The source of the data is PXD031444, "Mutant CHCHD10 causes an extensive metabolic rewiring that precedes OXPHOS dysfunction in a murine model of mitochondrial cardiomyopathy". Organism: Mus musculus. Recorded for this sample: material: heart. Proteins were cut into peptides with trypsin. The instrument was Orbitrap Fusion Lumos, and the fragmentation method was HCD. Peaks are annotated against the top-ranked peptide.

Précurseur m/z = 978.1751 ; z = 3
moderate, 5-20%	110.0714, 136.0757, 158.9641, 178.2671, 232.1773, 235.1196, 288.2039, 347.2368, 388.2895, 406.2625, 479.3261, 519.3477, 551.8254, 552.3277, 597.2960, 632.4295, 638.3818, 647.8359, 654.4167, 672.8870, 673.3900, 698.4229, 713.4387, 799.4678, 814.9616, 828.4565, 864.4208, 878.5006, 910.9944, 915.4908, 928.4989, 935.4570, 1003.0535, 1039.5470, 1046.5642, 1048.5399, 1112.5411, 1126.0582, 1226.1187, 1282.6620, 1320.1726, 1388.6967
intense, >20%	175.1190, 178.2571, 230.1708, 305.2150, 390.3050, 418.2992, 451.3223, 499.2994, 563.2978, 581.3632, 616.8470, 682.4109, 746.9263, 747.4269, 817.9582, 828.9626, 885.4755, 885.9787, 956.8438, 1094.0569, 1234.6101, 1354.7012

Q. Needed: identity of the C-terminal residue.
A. The residue is arginine (R).

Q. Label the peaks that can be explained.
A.
Y immonium: 136.08
y1: 175.12
y2: 288.20
intact tag: 305.22
a1: 390.31
b1: 418.30
y4-CH4SO: 499.30
y4: 563.30
b2: 581.36
a3: 654.42
b3: 682.41
b8 2+: 817.96
y7-CH4SO: 864.42
b10 2+: 910.99
y8-CH4SO: 935.46
parent-CH4SO 3+: 956.84
b12 2+: 1003.05
b6: 1039.55
b13 2+: 1046.56
y9-CH4SO: 1048.54
y16-CH4SO 2+: 1094.06
y9: 1112.54
y16 2+: 1126.06
y11-CH4SO: 1234.61

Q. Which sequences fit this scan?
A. {"(+304.21)-IYTPMEYK(+304.21)GELASYDM(+15.99)QLR": "confident"}